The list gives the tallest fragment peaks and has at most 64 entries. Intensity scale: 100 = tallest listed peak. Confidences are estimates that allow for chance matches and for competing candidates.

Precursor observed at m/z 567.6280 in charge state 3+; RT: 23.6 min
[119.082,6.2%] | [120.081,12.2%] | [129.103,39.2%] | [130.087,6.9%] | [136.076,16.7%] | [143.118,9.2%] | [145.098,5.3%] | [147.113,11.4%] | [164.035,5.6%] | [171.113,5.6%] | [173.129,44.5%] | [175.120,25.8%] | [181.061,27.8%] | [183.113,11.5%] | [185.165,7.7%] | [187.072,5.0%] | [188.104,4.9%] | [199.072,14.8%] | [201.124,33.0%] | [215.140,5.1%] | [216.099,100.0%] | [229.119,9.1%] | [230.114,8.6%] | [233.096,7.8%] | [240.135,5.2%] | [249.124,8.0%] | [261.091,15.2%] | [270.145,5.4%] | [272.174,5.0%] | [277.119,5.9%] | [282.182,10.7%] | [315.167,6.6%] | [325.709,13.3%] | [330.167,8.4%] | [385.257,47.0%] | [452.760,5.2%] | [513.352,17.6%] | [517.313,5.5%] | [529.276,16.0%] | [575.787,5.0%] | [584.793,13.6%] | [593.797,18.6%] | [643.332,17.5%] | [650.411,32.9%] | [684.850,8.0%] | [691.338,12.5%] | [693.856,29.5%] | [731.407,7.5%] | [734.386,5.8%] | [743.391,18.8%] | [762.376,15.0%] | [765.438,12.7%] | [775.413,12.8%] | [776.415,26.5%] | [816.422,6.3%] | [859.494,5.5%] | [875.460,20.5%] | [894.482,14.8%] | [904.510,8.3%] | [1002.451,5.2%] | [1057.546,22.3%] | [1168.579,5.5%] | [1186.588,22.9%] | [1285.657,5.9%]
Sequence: SQVTVEYEDHK[+14.0157]PVR [speculative, 25%]; alternatively SQVTVEYEDHKPVR[+14.0157] [speculative, 25%]; alternatively something unlisted [tentative, 50%]
Same sequence; the site is what is uncertain.
Assigned peaks under the best match: Y immonium 136.076; int. VT-CO 173.129; y1 175.120; int. VT-H2O 183.113; a2 188.104; b2-NH3 199.072; int. VT 201.124; b2 216.099; int. VE 229.119; b3 315.167; y5++ 325.709; int. TVE 330.167; y4 513.352; y8++ 529.276; y9-H2O++ 584.793; y9++ 593.797; y10++ 643.332; y5 650.411; y11-H2O++ 684.850; y11++ 693.856; y12-H2O++ 734.386; y12++ 743.391; y6 765.438; y7 894.482; y8 1057.546; y9-H2O 1168.579; y9 1186.588; y10 1285.657

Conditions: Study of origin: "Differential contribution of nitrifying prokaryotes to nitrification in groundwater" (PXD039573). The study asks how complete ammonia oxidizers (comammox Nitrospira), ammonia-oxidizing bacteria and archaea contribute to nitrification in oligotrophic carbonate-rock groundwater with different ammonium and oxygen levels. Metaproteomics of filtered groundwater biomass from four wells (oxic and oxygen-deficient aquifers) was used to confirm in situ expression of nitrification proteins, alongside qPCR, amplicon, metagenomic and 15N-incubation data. Experimental condition: material: groundwater filter biomass (0.2 µm); setting: karstic carbonate rock aquifer groundwater; extract: phenol-chloroform protein extract, in-gel tryptic digest. The proteins had been digested by trypsin. The measurements used Q Exactive HF as the mass spectrometer and HCD for fragmentation.